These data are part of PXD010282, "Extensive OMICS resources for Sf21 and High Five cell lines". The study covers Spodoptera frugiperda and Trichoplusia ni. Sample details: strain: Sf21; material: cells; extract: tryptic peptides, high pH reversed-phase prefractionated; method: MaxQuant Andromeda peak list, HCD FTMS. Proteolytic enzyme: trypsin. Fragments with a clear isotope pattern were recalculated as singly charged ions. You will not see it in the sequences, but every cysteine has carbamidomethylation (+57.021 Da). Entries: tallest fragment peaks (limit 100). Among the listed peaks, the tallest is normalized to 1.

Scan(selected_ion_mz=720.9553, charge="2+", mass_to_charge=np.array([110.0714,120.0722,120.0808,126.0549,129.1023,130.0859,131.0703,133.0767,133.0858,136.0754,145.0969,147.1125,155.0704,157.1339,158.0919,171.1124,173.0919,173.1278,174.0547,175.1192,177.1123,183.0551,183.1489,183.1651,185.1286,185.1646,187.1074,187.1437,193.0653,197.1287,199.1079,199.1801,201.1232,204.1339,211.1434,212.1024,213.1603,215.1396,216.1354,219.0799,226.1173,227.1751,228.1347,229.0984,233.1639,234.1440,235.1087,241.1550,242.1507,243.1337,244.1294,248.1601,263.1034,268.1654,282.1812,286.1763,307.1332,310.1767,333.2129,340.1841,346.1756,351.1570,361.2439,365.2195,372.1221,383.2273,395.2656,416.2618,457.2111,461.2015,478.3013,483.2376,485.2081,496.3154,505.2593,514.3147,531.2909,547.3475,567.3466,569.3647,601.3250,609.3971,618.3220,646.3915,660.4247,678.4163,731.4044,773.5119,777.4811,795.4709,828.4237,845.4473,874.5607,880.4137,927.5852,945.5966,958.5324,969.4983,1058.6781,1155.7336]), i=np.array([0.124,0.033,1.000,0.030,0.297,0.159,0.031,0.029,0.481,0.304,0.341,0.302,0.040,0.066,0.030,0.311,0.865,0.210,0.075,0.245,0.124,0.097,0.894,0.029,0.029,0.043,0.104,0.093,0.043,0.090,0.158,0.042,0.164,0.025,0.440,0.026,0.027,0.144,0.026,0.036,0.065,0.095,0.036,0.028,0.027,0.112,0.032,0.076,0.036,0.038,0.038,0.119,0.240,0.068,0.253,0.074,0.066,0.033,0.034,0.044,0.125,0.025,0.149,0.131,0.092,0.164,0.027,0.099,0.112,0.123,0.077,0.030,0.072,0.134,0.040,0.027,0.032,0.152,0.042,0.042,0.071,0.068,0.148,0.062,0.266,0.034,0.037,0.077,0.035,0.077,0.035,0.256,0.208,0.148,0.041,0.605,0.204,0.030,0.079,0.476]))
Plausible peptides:
1. TALPIATILSVLTK, 99%
Error: -0.2 ppm | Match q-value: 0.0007
Ions assigned: 129.1023 = y1-H2O, 130.0859 = y1-NH3, 145.0969 = a2, 147.1125 = y1, 173.0919 = b2, 248.1601 = y2, 268.1654 = b3-H2O, 282.1812 = internal ALP, 286.1763 = b3, 361.2439 = y3, 365.2195 = b4-H2O, 383.2273 = b4, 395.2656 = internal ALPI, 478.3013 = b5-H2O, 496.3154 = b5, 547.3475 = y5, 567.3466 = b6, 569.3647 = y11-H2O^2, 609.3971 = internal PIATIL, 660.4247 = y6, 773.5119 = y7, 874.5607 = y8, 927.5852 = y9-H2O, 945.5966 = y9, 1058.6781 = y10, 1155.7336 = y11